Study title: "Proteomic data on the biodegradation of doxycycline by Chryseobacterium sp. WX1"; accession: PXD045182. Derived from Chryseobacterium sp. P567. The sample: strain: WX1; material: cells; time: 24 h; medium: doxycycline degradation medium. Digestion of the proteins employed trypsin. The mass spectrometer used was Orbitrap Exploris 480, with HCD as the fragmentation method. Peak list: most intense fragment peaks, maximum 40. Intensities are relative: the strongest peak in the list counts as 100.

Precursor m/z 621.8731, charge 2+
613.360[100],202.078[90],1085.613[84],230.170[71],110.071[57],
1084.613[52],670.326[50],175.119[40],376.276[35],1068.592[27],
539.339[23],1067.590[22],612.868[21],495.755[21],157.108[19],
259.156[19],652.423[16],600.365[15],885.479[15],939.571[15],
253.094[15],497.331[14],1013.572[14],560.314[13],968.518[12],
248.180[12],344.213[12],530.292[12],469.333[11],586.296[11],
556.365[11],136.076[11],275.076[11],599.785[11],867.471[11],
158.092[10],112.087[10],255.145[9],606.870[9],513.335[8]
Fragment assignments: 376.276: y1 +K(+229.16), 539.339: y2 +Y, 652.423: y3 +I, 939.571: y6 +SSI, 867.471: b7, 612.868: precursor-H2O(2+), 613.360: precursor-NH3(2+), 112.087: R-NH3 immonium, 136.076: Y immonium, 230.170: tag ion
Top hit: RFSSIIYK(+229.16) (prob. 0.75); alternatively anything else (prob. 0.25)
Measured neutral mass: 1241.732 Da